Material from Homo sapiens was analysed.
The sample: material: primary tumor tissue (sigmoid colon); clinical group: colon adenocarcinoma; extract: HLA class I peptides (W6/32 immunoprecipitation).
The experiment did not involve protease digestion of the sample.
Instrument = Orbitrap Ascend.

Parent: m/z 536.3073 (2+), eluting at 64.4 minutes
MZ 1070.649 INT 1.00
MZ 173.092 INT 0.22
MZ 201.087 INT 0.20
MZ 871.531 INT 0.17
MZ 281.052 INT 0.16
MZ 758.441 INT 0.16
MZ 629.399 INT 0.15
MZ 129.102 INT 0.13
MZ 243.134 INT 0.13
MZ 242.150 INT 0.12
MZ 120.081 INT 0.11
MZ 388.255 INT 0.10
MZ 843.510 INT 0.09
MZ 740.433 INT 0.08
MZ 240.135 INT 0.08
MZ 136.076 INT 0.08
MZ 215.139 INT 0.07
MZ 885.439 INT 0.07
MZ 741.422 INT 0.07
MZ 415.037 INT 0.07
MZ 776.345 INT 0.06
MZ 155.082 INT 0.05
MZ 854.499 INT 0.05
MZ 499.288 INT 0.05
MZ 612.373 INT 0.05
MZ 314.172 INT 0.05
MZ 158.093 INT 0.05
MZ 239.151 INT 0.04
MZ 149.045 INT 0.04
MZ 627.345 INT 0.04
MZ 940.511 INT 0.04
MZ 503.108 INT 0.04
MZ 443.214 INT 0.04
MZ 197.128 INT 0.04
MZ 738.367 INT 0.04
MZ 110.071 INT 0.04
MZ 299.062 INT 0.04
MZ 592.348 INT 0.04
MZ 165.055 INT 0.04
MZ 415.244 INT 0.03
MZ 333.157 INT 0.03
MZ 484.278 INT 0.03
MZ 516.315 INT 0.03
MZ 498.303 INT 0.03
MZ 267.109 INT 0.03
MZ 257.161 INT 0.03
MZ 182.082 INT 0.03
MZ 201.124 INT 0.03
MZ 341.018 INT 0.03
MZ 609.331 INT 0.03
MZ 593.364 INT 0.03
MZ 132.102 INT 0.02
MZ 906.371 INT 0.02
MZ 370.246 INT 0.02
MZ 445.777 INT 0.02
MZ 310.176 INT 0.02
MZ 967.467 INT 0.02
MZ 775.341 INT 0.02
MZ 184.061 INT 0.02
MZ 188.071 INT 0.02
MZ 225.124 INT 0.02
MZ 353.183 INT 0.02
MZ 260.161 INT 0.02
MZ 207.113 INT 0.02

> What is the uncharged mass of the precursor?
1070.600 Da, which is the difference m/z − 1.00728 multiplied by 2.

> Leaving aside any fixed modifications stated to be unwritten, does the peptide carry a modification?
No, none.

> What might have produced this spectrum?
1. AELELQKQL | high, 99%

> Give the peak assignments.
m/z 132.102: y(1)
m/z 173.092: a(2)
m/z 201.087: b(2)
m/z 242.150: y(2)-H2O
m/z 243.134: y(2)-NH3
m/z 260.161: y(2)
m/z 314.172: b(3)
m/z 370.246: y(3)-H2O
m/z 388.255: y(3)
m/z 443.214: b(4)
m/z 484.278: internal LELQ
m/z 498.303: y(4)-H2O
m/z 499.288: y(4)-NH3
m/z 516.315: y(4)
m/z 612.373: y(5)-NH3
m/z 629.399: y(5)
m/z 740.433: y(6)-H2O
m/z 741.422: y(6)-NH3
m/z 758.441: y(6)
m/z 854.499: y(7)-NH3
m/z 871.531: y(7)
m/z 940.511: b(8)

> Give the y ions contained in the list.
y1, y2, y3, y4, y5, y6 and y7.